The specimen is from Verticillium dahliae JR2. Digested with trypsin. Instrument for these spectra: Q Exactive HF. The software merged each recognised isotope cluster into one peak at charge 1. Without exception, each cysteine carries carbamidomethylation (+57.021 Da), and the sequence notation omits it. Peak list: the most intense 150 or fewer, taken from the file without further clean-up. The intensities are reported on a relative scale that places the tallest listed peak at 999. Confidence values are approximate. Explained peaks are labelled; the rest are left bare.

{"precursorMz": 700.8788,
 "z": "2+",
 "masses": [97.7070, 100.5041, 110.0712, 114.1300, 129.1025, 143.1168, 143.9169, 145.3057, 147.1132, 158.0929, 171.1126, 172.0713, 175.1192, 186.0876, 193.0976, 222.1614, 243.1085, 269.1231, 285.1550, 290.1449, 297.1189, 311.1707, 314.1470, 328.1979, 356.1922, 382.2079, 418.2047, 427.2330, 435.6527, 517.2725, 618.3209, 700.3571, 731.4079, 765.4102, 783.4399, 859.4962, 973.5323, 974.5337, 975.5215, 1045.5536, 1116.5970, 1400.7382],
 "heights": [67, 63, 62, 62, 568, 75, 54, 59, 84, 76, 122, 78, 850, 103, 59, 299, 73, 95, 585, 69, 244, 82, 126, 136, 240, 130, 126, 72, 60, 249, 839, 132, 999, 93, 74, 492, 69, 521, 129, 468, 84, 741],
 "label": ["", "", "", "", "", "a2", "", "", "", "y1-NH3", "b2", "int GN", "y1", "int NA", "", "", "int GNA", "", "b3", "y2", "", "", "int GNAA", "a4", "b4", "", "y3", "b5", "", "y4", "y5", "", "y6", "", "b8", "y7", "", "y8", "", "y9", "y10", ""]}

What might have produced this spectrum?
LGNAADKLTVQDR
ID confidence: secure, 99%

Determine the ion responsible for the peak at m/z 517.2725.
The signal at m/z 517.2725 corresponds to y4, namely the last 4 residues (VQDR), charge 1+.

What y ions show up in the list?
y1, y2, y3, y4, y5, y6, y7, y8, y9 and y10.

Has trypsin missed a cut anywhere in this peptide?
1: after K7.